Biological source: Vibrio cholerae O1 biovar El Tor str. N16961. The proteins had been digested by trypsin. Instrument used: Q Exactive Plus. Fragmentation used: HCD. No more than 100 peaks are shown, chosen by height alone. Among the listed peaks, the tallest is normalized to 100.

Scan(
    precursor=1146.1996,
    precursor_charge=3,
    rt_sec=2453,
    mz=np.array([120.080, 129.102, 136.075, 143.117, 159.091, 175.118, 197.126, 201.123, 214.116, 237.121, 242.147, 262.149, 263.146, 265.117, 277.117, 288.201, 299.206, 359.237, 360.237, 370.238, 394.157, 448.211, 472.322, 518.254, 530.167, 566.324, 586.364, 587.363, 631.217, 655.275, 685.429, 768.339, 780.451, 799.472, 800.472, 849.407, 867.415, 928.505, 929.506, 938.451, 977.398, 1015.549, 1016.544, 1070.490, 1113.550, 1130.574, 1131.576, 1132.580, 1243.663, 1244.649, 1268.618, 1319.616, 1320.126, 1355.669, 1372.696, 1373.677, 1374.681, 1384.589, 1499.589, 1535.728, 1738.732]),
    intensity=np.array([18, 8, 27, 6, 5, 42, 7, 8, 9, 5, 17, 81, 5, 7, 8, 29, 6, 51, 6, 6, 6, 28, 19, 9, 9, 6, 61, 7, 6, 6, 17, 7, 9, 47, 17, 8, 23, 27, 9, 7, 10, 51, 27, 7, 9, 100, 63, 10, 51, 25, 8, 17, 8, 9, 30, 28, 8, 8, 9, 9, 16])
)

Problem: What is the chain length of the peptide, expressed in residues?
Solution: Residues: 31.

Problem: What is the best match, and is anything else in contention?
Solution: GAIFESYVADSITDDSETYELDSENVNLALR (confidence 0.99)

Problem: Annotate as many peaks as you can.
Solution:
ion	m/z
imm(F)	120.08
imm(Y)	136.08
y1	175.12
internal-SI	201.12
internal-NV	214.12
internal-TY-CO	237.12
b3	242.15
internal-TY	265.12
internal-FE	277.12
y2	288.20
y3	359.24
y3 M+1	360.24
internal-ETY	394.16
y4	472.32
b5	518.25
y5	586.36
y5 M+1	587.36
y6	685.43
b7	768.34
y7	799.47
y7 M+1	800.47
b8-H2O	849.41
b8	867.42
y8	928.51
y8 M+1	929.51
b9	938.45
y9	1015.55
y9 M+1	1016.54
y10-NH3	1113.55
y10	1130.57
y10 M+1	1131.58
y10 M+2	1132.58
y11	1243.66
y12-NH3	1355.67
y12	1372.70

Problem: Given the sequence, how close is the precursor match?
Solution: A theoretical m/z of 1146.2020 puts the error at -2.1 ppm.

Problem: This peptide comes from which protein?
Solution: Cyclic GMP-AMP synthase (dncV, Q9KVG7), residues 220 to 250.